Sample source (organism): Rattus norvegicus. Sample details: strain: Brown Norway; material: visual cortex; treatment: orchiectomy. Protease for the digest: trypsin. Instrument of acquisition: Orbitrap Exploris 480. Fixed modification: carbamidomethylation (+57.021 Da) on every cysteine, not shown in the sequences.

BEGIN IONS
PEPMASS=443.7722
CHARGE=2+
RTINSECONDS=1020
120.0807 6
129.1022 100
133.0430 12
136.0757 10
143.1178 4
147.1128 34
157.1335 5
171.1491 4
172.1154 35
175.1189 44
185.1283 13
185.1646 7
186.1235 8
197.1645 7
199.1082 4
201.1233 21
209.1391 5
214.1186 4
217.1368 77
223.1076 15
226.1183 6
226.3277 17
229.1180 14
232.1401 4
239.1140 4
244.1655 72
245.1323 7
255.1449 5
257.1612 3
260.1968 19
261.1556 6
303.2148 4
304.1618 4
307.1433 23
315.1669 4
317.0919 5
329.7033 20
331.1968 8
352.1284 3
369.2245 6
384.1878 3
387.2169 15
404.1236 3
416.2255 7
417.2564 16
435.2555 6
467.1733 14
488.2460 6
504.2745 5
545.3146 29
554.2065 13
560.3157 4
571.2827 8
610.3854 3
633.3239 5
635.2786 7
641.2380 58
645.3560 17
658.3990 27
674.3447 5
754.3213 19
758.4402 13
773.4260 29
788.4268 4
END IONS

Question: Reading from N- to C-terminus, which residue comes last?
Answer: Residue: lysine (K).

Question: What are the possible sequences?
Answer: KINSLSPK
Reliability: confident
Also possible: none found

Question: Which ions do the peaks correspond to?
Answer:
* 129.1022 = y(1)-H2O+
* 147.1128 = y(1)+
* 244.1655 = y(2)+
* 331.1968 = y(3)+
* 435.2555 = parent-NH3++
* 645.3560 = y(6)+
* 758.4402 = y(7)+
Likely also present: MLSSCCK, charge 2, m/z 443.18; its peaks: b(2)+ 245.1323, y(2)+ 307.1433, y(3)+ 467.1733, y(4)+ 554.2065, y(5)+ 641.2380, y(6)+ 754.3213